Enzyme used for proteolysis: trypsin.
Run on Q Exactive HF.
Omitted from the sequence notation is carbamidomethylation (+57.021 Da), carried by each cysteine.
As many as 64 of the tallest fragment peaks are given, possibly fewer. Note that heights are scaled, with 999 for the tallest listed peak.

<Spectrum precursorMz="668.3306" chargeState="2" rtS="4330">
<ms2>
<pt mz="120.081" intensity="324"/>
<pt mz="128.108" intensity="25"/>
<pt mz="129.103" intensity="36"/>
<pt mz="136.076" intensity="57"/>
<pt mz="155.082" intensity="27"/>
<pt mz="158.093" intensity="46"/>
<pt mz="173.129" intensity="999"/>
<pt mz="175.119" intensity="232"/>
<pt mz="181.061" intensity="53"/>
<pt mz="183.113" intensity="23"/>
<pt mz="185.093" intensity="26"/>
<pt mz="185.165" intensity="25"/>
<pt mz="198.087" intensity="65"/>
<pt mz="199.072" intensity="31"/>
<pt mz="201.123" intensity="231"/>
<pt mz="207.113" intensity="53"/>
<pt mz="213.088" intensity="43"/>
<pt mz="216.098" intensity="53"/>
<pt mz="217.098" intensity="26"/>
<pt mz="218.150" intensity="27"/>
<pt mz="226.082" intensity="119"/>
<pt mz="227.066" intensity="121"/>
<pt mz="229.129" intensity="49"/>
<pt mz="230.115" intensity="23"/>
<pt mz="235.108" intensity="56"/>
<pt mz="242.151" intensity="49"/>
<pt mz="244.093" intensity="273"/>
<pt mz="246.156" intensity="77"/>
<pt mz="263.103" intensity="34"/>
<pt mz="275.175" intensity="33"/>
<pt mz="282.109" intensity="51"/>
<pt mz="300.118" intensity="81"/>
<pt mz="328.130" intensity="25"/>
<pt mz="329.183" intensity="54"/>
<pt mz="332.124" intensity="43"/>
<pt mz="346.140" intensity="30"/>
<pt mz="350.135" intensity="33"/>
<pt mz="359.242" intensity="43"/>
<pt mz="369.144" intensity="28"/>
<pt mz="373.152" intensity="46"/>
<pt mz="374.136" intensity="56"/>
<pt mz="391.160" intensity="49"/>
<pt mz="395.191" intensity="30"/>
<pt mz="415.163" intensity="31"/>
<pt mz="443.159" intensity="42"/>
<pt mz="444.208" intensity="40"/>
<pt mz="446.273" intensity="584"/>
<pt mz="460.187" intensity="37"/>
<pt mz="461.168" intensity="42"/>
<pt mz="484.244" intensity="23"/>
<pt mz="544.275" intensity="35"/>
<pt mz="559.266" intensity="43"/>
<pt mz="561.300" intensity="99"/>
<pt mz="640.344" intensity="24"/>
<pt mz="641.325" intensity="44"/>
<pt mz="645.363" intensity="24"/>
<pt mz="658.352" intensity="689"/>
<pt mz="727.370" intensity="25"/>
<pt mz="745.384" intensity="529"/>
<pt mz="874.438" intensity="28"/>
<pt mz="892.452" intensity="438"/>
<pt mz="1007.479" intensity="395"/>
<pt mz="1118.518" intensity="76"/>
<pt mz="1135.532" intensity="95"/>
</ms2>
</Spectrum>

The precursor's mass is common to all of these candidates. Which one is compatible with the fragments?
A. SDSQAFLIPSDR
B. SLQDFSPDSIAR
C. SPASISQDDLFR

Candidate B, SLQDFSPDSIAR. b and y ion matches: 1 for A, 13 for B and 2 for C.

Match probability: 99%
Assignments: 120.081: immonium F | 158.093: y1-NH3 | 173.129: a2 | 175.119: y1 | 183.113: b2-H2O | 185.093: internal SP | 201.123: b2 | 207.113: internal FS-CO | 213.088: internal PD | 216.098: internal QD-CO | 217.098: internal FS-H2O | 229.129: y2-NH3 | 235.108: internal FS | 242.151: internal LQ | 244.093: internal QD | 246.156: y2 | 263.103: internal DF | 282.109: internal SPD-H2O | 300.118: internal SPD | 329.183: b3 | 332.124: internal DFS-H2O | 350.135: internal DFS | 359.242: y3 | 391.160: internal QDF | 444.208: b4 | 446.273: y4 | 484.244: internal PDSIA | 544.275: y5-NH3 | 559.266: y10-H2O++ | 561.300: y5 | 640.344: y6-H2O | 641.325: y6-NH3 | 658.352: y6 | 727.370: y7-H2O | 745.384: y7 | 874.438: y8-H2O | 892.452: y8 | 1007.479: y9 | 1118.518: y10-NH3 | 1135.532: y10